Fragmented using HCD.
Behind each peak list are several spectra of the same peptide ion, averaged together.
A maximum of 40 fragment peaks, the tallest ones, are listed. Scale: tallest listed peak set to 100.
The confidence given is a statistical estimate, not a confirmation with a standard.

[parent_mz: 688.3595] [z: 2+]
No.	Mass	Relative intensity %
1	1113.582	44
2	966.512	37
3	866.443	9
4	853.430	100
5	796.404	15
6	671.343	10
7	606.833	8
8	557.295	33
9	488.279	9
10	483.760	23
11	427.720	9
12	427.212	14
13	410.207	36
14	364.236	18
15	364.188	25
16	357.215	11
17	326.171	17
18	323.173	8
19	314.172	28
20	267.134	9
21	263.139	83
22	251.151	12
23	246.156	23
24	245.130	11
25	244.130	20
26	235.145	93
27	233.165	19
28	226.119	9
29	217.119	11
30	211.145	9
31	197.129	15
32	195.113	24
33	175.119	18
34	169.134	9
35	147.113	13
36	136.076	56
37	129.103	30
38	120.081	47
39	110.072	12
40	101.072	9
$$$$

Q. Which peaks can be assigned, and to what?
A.
m/z 175.119: y1 +R
m/z 246.156: y2 +A
m/z 488.279: y4 +LE
m/z 796.404: y7 +GNH
m/z 853.430: y8 +G
m/z 966.512: y9 +L
m/z 483.760: y9^2
m/z 1113.582: y10 +F
m/z 557.295: y10^2
m/z 606.833: y11^2 +V
m/z 263.139: b2 +YV
m/z 410.207: b3 +F
m/z 245.130: b2-H2O
m/z 235.145: a2
m/z 251.151: internal HL
m/z 314.172: internal LEA
m/z 110.072: Imm-H
m/z 120.081: Imm-F
m/z 136.076: Imm-Y

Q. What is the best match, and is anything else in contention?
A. YVFLGGNHLEAR, 99%

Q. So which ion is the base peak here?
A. m/z 853.430 is assigned as y8, that is, the last 8 residues (GGNHLEAR), charge 1+.